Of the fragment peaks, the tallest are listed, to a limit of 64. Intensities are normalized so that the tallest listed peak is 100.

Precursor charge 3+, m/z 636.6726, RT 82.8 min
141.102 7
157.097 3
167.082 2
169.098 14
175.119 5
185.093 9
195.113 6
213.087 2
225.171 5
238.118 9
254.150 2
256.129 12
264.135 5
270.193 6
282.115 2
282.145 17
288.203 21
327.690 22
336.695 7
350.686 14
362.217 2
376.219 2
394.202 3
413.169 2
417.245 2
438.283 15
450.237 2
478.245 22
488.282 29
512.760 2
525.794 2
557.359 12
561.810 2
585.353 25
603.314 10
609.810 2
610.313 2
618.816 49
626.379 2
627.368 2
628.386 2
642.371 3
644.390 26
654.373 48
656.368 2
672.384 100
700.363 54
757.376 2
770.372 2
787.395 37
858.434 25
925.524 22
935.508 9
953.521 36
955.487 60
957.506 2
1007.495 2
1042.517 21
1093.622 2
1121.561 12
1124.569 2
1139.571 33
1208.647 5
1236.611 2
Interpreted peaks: y1 (175.12), y2 (288.20), y3 (417.25), y4 (488.28), y5 (603.31), y6 (700.36), y6^2 (350.69), y7 (787.40), y7^2 (394.20), y8 (858.43), y9 (955.49), y9^2 (478.25), y10 (1042.52), y11 (1139.57), y12^2 (618.82), b2 (270.19), b4 (438.28), b5 (585.35), b6 (672.38), b6^2 (336.70), b9 (953.52), b10^2 (525.79), b12 (1208.65), y7-NH3 (770.37), y10-H2O^2 (512.76), y11-H2O (1121.56), y12-H2O^2 (609.81), b6-H2O (654.37), b6-H2O^2 (327.69), b7-H2O^2 (376.22), b9-H2O (935.51), a5 (557.36), a6 (644.39), a9 (925.52), int(PA-CO) (141.10), int(SP-CO) (157.10), int(SP-H2O) (167.08), int(PA) (169.10), int(SP) (185.09), int(PP) (195.11), int(PD) (213.09), int(SPA-H2O) (238.12), int(SPA) (256.13), int(SPP-H2O) (264.14), int(SPP) (282.15), int(PDAE) (413.17), int(PPSPA) (450.24), y12-H2O^2 isotope (610.31)
Peptide: RLPAFSPPSPASPDAELR
Reliability: almost certain, 99%
Mods: none
Molecular formula: C85H134N24O26
Calculated mass: 1906.9901 Da
Precursor mass error: +3.1 ppm
Cleavages seen: 15 of 17
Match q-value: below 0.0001
Taxon: Mus musculus
Order not shown by the fragments: R1-L2, P3-A4

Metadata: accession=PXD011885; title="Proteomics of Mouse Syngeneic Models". The analysed material came from Mus musculus. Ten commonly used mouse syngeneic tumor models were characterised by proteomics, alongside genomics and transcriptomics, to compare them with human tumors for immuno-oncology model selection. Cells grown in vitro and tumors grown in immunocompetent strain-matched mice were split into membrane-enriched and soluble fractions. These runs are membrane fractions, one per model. Conditions of this sample: strain: F9; tumor type: teratocarcinoma; extract: membrane-enriched fraction. Protein digestion was performed with trypsin. Data were collected with HCD fragmentation on Q Exactive.